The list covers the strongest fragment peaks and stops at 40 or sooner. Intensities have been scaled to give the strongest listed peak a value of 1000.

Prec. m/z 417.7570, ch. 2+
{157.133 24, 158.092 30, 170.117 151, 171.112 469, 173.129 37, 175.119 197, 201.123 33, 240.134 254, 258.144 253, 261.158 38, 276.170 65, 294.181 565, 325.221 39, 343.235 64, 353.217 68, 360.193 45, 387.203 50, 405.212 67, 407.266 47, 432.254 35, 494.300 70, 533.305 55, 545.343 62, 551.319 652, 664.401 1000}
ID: GILGSLFK, 0.99
Chemical formula: C40H67N9O10
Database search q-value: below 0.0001
Protein: AAA+ ATPase domain-containing protein (SPO1934, Q5LS36)
Residues: 508-515
Species: Ruegeria pomeroyi
Order taken from the database: G1-I2, F7-K8
What each peak is:
b2	171.112
internal SL-CO	173.129
internal SL	201.123
internal LGS-H2O	240.134
internal LGS	258.144
internal LF	261.158
y2-H2O	276.170
y2	294.181
internal GSLF	405.212
y3	407.266
y4	494.300
y5-H2O	533.305
y5	551.319
y6	664.401

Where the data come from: Species in the dataset: Alteromonas macleodii and Ruegeria pomeroyi DSS-3. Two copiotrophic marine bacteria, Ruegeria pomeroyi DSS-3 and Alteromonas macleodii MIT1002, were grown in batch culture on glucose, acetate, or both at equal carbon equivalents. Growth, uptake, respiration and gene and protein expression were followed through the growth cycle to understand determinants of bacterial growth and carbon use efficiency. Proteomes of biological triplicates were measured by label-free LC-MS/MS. Conditions of this sample: strain: DSS-3; material: cells; medium: acetate. The sample was digested using trypsin. The measurements were made on Orbitrap Fusion.